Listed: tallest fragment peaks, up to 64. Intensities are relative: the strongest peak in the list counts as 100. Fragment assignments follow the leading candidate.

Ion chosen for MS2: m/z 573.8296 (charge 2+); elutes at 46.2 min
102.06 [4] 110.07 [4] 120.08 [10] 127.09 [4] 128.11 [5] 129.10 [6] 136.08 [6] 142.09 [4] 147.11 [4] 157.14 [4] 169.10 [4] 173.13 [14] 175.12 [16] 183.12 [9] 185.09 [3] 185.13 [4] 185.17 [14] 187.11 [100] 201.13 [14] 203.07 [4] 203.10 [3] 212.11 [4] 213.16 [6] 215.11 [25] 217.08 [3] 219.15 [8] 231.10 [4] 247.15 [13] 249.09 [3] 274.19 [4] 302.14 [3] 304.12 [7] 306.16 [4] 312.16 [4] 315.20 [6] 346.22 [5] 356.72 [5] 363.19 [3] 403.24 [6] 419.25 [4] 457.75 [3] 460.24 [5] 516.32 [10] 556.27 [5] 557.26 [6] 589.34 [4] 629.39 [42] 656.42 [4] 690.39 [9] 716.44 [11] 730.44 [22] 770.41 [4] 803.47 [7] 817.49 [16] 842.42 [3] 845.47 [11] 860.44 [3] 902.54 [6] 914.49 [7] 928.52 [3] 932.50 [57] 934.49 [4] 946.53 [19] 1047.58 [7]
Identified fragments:
* 175.12 = y1
* 403.24 = y3
* 516.32 = y4
* 716.44 = y6
* 817.49 = y7
* 946.53 = y8
* 1047.58 = y9
* 201.13 = b2
* 928.52 = y8-H2O
* 183.12 = b2-H2O
* 312.16 = b3-H2O
* 173.13 = a2
* 102.06 = immonium E
Interpretation: VTETSLLLDR
Reliability: 99%
Calculated mass: 1145.6292 Da | Share of listed intensity explained: 21% | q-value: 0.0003 | Observed mass: 1145.645 Da | Stretches of unproven order: S5-L6, L8-D9
Another precursor seems to contribute: DVSDTPIIMR [z=2] - b2 215.11, b3 302.14, y2 306.16, y3 419.25, y5 629.39, y6 730.44, y7 845.47, y8 932.50

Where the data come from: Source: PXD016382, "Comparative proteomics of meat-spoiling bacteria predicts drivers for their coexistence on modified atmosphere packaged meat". Sample conditions: material: bacterial cells; medium: meat simulation medium; time: exponential growth phase. Protein digestion was performed with trypsin. MS2 spectra: HCD, acquired on Q Exactive HF-X.